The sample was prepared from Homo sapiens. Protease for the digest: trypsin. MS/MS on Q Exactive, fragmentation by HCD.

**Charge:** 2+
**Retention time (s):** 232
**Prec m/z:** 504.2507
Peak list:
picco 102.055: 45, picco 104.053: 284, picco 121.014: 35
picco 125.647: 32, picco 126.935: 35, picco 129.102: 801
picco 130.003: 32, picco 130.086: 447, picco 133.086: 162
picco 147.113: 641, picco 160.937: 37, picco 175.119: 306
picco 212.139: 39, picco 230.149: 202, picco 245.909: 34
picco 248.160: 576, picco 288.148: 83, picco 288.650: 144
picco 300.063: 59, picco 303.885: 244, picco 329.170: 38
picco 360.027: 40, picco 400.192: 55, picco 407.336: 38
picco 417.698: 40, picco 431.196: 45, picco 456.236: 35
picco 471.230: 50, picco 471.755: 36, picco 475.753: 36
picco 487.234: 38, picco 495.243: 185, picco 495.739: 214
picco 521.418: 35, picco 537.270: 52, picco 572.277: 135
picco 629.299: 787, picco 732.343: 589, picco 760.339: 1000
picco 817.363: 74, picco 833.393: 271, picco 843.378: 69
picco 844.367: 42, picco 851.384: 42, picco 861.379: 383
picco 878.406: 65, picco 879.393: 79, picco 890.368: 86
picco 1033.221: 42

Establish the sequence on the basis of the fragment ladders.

Precursor at m/z 504.2507 and 2+, hence neutral mass 1006.487 Da.

Stepping through the y ions from the C-terminus, beginning from water plus a proton (19.018):
y1 147.113: +128.095 = K
y2 248.160: +101.047 = T
y? 537.270: +289.110 = a gap (residues unknown)
y? 851.384: +314.114 = a gap (residues unknown)
Last y ion to whole peptide (MH+): 156.11 = R

b ions: N-terminus first, starting mass one proton (1.007):
b? 400.192: +399.185 = a gap (residues unknown)
b? 471.230: +71.038 = A
b? 572.277: +101.047 = T
b? 629.299: +57.022 = G
b? 760.339: +131.040 = M
b? 861.379: +101.040 = T
Beyond the last b ion, up to the whole peptide (MH+, less water): 128.10 = K

Across the two ladders, b 400.192 to the complement of y 851.384: 243.07 = a gap that fits D + Q, or E + N (order open)

Sequence with mass gaps: R[gap 243.07]ATGMTK.

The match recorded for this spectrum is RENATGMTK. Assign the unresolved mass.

243.07 = EN (calculated 243.086)
Whole peptide: calculated 1006.487 Da, measured 1006.487.

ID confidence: high
Fragment annotation: 102.055 immonium E | 104.053 immonium M | 129.102 y1-H2O | 130.086 y1-NH3 | 147.113 y1 | 230.149 y2-H2O | 248.160 y2 | 400.192 b3 | 431.196 b8 2+ | 471.230 b4 | 495.243 precursor-H2O 2+ | 495.739 precursor-NH3 2+ | 537.270 y5 | 572.277 b5 | 629.299 b6 | 732.343 a7 | 760.339 b7 | 833.393 a8 | 843.378 b8-H2O | 844.367 b8-NH3 | 851.384 y8 | 861.379 b8